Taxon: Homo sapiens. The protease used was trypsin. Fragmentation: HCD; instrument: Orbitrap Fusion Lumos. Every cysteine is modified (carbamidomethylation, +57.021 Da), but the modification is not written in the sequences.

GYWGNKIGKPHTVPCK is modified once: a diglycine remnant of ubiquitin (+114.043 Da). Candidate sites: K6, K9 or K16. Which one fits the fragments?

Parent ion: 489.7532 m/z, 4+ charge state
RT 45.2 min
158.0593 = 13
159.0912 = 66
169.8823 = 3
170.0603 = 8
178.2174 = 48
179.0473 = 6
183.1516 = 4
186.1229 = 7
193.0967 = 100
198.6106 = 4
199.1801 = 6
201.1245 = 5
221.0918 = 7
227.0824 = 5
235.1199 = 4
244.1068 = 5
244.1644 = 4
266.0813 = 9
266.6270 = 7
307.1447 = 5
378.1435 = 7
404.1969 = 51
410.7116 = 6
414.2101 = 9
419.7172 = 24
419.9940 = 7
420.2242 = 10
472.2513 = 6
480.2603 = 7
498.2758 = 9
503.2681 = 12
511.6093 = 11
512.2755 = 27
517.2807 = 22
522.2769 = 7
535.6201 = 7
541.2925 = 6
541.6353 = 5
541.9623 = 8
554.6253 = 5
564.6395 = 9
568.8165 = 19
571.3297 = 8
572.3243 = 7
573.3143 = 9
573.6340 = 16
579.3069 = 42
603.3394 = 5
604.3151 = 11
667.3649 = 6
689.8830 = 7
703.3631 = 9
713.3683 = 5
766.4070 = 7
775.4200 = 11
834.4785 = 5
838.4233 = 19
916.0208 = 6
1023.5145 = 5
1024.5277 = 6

K6 bears the modification, and the peptide is GYWGNK[+114.0429]IGKPHTVPCK. Looking at y9^2 at 512.2755 and y10^2 at 568.8165, the match is with K6, not with K9. y3 at 404.1969, y7^2 at 419.7172 and y9^2 at 512.2755 will fit K6 but will not fit K16.

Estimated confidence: 0.99
Ion assignments:
159.0912	imm W
186.1229	internal GK
193.0967	a2
201.1245	internal TV
221.0918	b2
235.1199	internal PH
244.1068	internal WG
307.1447	y2
404.1969	y3
410.7116	y7-H2O^2
414.2101	internal GNK[+114.0429]
419.7172	y7^2
498.2758	y12^3
503.2681	y4
512.2755	y9^2
517.2807	y13^3
568.8165	y10^2
579.3069	y14^3
604.3151	y5
689.8830	y11^2
766.4070	y13-H2O^2
775.4200	y13^2
838.4233	y7